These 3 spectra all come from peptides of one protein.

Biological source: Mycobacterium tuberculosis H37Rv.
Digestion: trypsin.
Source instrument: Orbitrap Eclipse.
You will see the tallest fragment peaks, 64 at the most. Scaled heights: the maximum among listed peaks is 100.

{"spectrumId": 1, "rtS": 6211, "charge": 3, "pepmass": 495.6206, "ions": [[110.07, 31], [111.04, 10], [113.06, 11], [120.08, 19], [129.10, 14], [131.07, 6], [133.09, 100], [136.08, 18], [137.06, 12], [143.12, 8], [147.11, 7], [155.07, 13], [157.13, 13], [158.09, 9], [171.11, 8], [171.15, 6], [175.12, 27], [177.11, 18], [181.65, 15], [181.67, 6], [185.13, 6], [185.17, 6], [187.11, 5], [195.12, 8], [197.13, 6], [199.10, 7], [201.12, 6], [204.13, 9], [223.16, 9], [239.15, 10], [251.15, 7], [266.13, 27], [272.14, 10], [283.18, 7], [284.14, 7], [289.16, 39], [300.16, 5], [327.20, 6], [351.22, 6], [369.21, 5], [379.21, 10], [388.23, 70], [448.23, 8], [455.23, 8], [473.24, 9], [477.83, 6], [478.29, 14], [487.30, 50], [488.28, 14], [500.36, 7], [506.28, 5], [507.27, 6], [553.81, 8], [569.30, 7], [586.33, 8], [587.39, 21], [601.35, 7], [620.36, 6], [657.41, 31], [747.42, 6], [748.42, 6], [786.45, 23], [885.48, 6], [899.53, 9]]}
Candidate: LASNSLLEGLVVGGR
Confidence in the match: 0.99
Ion assignments:
m/z 157.13: a2
m/z 158.09: y1-NH3
m/z 175.12: y1
m/z 185.13: b2
m/z 272.14: y3-NH3
m/z 289.16: y3
m/z 300.16: int. LEG
m/z 388.23: y4
m/z 455.23: b5-H2O
m/z 473.24: b5
m/z 487.30: y5
m/z 569.30: b6-NH3
m/z 586.33: b6
m/z 657.41: y7
m/z 786.45: y8
m/z 899.53: y9

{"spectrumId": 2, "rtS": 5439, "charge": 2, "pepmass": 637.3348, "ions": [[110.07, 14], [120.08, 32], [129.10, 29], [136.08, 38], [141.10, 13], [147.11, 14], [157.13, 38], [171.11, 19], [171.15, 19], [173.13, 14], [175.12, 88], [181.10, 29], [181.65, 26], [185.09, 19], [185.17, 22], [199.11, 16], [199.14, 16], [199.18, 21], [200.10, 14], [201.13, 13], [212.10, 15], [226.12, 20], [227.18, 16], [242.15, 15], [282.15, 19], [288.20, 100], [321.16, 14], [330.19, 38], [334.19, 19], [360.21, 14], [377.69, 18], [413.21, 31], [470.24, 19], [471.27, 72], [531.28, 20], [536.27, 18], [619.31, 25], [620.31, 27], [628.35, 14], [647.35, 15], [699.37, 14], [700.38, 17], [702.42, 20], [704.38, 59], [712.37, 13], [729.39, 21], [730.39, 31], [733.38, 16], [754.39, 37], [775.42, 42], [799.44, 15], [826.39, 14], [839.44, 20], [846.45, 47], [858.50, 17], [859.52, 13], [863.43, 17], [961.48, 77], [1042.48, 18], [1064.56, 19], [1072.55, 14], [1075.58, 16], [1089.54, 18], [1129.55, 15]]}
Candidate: ALQDAAGMLDIR
Confidence in the match: 0.99
Ion assignments:
m/z 157.13: a2
m/z 175.12: y1
m/z 200.10: int. AAG
m/z 288.20: y2
m/z 536.27: y10-H2O++
m/z 647.35: y5
m/z 704.38: y6
m/z 775.42: y7
m/z 846.45: y8
m/z 961.48: y9
m/z 1089.54: y10

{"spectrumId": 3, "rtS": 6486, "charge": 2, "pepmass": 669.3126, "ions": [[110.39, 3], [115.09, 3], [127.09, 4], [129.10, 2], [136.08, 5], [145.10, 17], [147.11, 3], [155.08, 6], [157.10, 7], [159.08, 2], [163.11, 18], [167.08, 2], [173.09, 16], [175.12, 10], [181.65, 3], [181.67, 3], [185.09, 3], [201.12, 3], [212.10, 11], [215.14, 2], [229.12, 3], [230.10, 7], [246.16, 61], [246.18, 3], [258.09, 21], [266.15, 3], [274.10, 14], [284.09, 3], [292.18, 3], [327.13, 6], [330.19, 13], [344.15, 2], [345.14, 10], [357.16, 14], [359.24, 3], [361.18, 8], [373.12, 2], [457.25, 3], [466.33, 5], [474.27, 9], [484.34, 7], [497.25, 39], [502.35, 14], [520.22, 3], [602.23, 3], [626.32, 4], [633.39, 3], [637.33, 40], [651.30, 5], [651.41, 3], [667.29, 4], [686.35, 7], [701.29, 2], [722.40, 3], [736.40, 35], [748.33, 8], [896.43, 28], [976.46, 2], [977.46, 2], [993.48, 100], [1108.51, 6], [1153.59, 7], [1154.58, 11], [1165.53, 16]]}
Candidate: ATGDPC(cam)VYLDAR
Confidence in the match: 0.99
Ion assignments:
m/z 136.08: Imm-Y
m/z 145.10: a2
m/z 155.08: b2-H2O
m/z 159.08: int. TG
m/z 173.09: b2
m/z 175.12: y1
m/z 201.12: int. LD-CO
m/z 212.10: b3-H2O
m/z 229.12: int. LD
m/z 230.10: int. PC(cam)-CO
m/z 246.16: y2
m/z 258.09: int. PC(cam)
m/z 274.10: int. TGD
m/z 327.13: b4-H2O
m/z 345.14: b4
m/z 357.16: int. PC(cam)V
m/z 361.18: y3
m/z 373.12: int. DPC(cam)
m/z 474.27: y4
m/z 497.25: y8++
m/z 520.22: int. PC(cam)VY
m/z 602.23: b6
m/z 637.33: y5
m/z 701.29: b7
m/z 736.40: y6
m/z 748.33: int. PC(cam)VYLD
m/z 896.43: y7
m/z 976.46: y8-NH3
m/z 977.46: y8-NH3 M+1
m/z 993.48: y8
m/z 1108.51: y9
m/z 1165.53: y10

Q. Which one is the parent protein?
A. L-aspartate oxidase (nadB, P9WJJ9).

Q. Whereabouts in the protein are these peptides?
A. ALQDAAGMLDIR (144-155), ATGDPCVYLDAR (294-305), LASNSLLEGLVVGGR (376-390).

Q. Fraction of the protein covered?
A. The peptides include 39 of the 527 residues of the protein (7%).